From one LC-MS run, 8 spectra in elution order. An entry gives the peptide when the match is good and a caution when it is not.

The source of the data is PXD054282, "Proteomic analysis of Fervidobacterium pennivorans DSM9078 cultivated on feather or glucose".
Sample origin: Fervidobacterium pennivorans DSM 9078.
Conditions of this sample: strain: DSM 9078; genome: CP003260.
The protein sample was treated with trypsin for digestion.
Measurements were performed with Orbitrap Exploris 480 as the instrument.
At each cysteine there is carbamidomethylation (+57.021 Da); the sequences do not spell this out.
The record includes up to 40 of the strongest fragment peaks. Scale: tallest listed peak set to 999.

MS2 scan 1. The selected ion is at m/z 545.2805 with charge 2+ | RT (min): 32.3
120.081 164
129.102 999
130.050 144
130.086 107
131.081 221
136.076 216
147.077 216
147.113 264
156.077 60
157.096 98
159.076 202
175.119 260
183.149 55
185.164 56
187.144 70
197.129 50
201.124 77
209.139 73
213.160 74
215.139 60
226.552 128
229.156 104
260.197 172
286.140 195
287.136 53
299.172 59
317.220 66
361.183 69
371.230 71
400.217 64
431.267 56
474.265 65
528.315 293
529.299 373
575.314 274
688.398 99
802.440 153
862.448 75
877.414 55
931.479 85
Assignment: SAENITLGER 0.99
Matched intensity: 25%
Cleavages seen: 7 of 9
Termini: one end was not made by the enzyme
Order taken from the database: S1-A2, G8-E9
Labelled peaks: {"131.081": "a2", "159.076": "b2", "175.119": "y1", "287.136": "y2-NH3", "361.183": "y3", "474.265": "y4", "575.314": "y5", "688.398": "y6", "802.440": "y7", "931.479": "y8"}

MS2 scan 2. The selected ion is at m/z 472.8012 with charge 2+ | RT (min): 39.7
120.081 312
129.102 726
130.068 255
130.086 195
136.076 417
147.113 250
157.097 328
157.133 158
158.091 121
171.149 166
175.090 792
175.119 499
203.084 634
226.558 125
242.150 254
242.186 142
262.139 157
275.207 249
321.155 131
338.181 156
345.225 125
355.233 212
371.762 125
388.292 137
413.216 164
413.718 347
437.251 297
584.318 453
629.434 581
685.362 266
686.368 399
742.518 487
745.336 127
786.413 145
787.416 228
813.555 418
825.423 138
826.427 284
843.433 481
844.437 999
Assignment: MALGAIIKK 0.99
Matched intensity: 41%
Cleavages seen: 6 of 8
Termini: one end was not made by the enzyme
Order taken from the database: G4-I6
Labelled peaks: {"129.102": "y1-H2O", "130.086": "y1-NH3", "147.113": "y1", "175.090": "a2", "203.084": "b2", "242.150": "internal ALG", "275.207": "y2", "355.233": "internal LGAI", "371.762": "y7²⁺", "388.292": "y3", "629.434": "y6", "742.518": "y7", "813.555": "y8"}

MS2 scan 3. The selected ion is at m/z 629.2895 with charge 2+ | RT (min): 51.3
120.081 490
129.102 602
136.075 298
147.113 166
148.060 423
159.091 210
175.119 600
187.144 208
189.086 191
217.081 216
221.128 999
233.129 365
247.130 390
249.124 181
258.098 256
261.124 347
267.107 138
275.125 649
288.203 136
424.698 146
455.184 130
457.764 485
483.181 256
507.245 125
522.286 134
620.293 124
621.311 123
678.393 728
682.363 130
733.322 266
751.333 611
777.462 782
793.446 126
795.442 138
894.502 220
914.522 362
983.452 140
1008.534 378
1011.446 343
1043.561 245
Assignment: HHPFTMPYVE 0.99
Matched intensity: 31%
Cleavages seen: 6 of 9
Termini: one end was not made by the enzyme
Order taken from the database: P3-T5
Labelled peaks: {"120.081": "immonium F", "136.075": "immonium Y", "148.060": "y1", "247.130": "y2", "275.125": "b2", "424.698": "b7²⁺", "507.245": "y4", "620.293": "b5", "733.322": "b6-H2O", "751.333": "b6", "983.452": "y8", "1011.446": "b8"}

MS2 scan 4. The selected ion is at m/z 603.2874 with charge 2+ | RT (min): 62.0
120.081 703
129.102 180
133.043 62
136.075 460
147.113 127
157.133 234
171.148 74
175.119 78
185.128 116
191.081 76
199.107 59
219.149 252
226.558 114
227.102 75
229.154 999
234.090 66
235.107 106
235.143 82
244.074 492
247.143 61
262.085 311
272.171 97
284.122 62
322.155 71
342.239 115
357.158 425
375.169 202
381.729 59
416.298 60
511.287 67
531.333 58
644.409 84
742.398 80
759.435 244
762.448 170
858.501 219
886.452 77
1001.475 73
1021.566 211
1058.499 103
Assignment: FGDGSGNLWPR 0.90
Matched intensity: 17%
Cleavages seen: 6 of 10
Termini: one end was not made by the enzyme
Order taken from the database: G4-S5, G6-W9
Labelled peaks: {"120.081": "immonium F", "175.119": "y1", "272.171": "y2", "742.398": "y6", "886.452": "y8", "1001.475": "y9", "1058.499": "y10"}

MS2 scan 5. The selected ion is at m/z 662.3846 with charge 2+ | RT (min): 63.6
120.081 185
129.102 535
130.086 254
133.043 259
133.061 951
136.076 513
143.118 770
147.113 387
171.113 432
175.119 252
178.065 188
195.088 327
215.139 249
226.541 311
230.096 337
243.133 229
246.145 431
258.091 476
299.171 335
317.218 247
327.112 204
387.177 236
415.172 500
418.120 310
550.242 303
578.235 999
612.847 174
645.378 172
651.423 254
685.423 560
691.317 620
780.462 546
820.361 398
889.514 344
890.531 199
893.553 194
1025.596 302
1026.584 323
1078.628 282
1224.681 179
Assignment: GIQPIKQALELN 0.55
Labelled peaks: {"133.061": "y1", "143.118": "a2", "171.113": "b2", "246.145": "y2", "299.171": "b3", "651.423": "internal PIKQAL", "1025.596": "y9", "1078.628": "b10"}

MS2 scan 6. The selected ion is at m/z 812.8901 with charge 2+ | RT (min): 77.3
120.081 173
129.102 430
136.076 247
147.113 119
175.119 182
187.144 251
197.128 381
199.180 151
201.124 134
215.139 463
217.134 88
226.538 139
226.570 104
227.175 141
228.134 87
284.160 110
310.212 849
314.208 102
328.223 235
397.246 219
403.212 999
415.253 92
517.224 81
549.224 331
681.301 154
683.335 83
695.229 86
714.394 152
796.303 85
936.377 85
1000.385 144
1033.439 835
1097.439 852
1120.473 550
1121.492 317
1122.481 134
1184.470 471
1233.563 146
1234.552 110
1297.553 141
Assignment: LTLLSPGM[Oxidation]DYDPMR 0.98
Matched intensity: 76%
Cleavages seen: 8 of 13
Termini: one end was not made by the enzyme
Order taken from the database: L1-T2, G7-D9, Y10-D11, P12-M13
Labelled peaks: {"136.076": "immonium Y", "175.119": "y1", "187.144": "a2", "197.128": "b2-H2O", "199.180": "internal LL-CO", "201.124": "internal LS", "215.139": "b2", "227.175": "internal LL", "310.212": "b3-H2O", "314.208": "internal LLS", "328.223": "b3", "403.212": "y3", "415.253": "internal TLLS", "517.224": "y9-CH4SO²⁺", "549.224": "y9²⁺", "681.301": "y5", "1000.385": "y8", "1033.439": "y9-CH4SO", "1097.439": "y9", "1120.473": "y10-CH4SO", "1184.470": "y10", "1233.563": "y11-CH4SO", "1297.553": "y11"}

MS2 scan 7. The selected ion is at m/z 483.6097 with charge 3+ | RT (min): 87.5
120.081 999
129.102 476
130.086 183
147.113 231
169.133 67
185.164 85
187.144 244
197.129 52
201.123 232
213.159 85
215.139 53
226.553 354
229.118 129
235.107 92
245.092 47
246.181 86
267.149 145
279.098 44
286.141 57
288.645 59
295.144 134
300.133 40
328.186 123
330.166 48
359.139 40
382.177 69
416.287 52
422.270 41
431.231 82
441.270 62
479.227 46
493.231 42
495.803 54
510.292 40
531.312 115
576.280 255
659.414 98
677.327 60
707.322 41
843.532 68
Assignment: D[Dehydrated]FTLFALKDGIVK 0.75; or DFT[Dehydrated]LFALKDGIVK 0.10
Labelled peaks (best match): {"120.081": "immonium F", "129.102": "y1-H2O", "130.086": "y1-NH3", "147.113": "y1", "245.092": "b2", "246.181": "y2", "286.141": "internal DGI", "416.287": "y4", "422.270": "y8²⁺", "495.803": "y9²⁺", "531.312": "y5", "659.414": "y6", "677.327": "b6", "843.532": "y8"}

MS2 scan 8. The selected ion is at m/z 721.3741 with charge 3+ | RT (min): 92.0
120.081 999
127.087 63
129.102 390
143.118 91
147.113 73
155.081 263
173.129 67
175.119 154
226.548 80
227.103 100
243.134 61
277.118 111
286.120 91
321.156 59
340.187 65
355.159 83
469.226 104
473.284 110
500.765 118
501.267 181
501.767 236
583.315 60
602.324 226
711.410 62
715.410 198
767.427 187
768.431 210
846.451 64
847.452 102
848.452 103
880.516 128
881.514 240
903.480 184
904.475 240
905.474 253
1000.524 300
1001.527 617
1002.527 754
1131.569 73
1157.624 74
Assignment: QGDVVEGIVETIDERGAFVK as its M+1 isotope 0.50; or ISLIVRNWNEGDRTFEGR 0.15
Labelled peaks (best match): {"120.081": "immonium F", "129.102": "y1-H2O", "147.113": "y1", "767.427": "y14²⁺", "903.480": "y8-H2O"}